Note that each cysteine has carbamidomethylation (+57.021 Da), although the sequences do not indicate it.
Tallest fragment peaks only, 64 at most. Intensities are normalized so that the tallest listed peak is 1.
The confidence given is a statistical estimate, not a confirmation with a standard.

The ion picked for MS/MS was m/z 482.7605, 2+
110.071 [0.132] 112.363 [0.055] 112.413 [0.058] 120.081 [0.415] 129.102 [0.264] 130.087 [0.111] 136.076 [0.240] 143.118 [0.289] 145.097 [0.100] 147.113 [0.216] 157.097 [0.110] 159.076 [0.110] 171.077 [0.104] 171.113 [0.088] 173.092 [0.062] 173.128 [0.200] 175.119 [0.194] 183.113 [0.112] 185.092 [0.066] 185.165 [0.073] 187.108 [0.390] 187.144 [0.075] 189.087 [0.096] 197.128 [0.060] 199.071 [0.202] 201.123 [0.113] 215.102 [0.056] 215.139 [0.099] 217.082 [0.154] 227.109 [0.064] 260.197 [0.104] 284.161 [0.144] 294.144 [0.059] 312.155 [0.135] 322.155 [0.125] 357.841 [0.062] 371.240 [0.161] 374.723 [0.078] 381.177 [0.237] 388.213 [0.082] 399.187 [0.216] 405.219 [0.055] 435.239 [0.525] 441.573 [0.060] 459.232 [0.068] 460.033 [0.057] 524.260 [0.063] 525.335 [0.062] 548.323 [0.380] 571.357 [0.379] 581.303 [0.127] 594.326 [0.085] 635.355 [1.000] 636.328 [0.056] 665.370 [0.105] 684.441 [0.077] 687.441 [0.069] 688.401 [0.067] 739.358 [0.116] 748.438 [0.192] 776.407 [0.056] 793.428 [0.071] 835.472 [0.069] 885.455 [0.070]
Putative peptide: ESISLLM[Oxidation]R
Chance of being right: 0.99
Mods: oxidation on M7 | Molecular formula: C40H73N11O14S | Calculated mass: 963.5059 Da | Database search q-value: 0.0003 | Source protein: Nck-associated protein 1-like (NCKAP1L, P55160) | Protein's organism: Homo sapiens
Fragment annotation: y1 175.119; a2 189.087; b2-H2O 199.071; b2 217.082; b3-H2O 312.155; y2 322.155; y3-CH4SO 371.240; y6^2 374.723; b4-H2O 399.187; y3 435.239; y4 548.323; y5-CH4SO 571.357; y5 635.355; y6-CH4SO 684.441; y6 748.438; y7 835.472

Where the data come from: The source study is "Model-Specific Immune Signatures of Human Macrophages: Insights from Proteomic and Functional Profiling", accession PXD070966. Taxonomy: Homo sapiens. Peptides were generated by digestion with trypsin. Instrument: Orbitrap Exploris 480; fragmentation: HCD.